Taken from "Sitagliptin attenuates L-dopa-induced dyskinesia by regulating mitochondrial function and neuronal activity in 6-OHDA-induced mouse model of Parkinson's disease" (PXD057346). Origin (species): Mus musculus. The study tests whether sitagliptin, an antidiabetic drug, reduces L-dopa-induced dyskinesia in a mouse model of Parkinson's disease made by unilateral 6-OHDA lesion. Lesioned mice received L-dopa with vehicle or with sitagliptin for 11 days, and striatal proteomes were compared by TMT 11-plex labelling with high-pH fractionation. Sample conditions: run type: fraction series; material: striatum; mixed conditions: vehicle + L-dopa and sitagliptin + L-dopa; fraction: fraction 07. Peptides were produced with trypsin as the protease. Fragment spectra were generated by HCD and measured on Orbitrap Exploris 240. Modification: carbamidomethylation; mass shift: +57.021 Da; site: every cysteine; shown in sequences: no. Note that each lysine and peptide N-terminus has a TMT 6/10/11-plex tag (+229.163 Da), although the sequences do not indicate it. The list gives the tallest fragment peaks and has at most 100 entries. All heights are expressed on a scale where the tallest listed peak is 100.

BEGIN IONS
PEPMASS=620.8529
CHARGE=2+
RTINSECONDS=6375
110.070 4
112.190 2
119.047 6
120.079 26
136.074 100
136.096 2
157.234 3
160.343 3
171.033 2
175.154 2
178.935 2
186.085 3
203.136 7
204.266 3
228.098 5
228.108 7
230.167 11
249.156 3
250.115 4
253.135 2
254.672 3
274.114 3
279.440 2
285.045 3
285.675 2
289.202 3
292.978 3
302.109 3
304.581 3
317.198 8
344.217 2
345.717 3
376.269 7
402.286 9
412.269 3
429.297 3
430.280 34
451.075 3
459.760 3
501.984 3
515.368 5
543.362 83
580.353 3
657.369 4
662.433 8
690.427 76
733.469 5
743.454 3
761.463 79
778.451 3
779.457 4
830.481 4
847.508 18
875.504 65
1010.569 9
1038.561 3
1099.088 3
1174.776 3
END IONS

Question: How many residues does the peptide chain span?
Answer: A total of 9 residues.

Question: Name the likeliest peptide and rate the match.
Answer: SIIFANYIA
Probability: 99%

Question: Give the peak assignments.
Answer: 120.079 is imm. F, 136.074 is imm. Y, 186.085 is int AN, 203.136 is y2, 230.167 is tag ion, 289.202 is a1, 317.198 is b1, 402.286 is a2, 412.269 is b2-H2O, 430.280 is b2, 515.368 is a3, 543.362 is b3, 662.433 is a4, 690.427 is b4, 733.469 is a5, 743.454 is b5-H2O, 761.463 is b5, 847.508 is a6, 875.504 is b6, 1010.569 is a7, 1038.561 is b7

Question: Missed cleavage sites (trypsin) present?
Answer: None were missed.

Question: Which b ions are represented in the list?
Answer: b1, b2, b3, b4, b5, b6 and b7.